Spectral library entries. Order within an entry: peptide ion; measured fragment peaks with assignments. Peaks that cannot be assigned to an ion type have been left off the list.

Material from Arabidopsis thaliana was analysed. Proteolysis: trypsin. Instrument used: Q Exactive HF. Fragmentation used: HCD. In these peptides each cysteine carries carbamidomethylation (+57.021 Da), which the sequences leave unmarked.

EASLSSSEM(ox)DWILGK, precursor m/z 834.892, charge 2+
129.103	76	y1-H2O
147.112	34	y1
173.128	41	int(SL-CO)
201.086	29	b2
201.123	27	int(SL)
204.134	98	y2
270.108	100	b3-H2O
288.118	86	b3
317.217	97	y3
470.224	23	b5-H2O
1007.483	22	y8
1094.510	26	y9
1117.552	19	y10-CH4SO
1181.544	41	y10
1268.576	75	y11
How sure: 0.99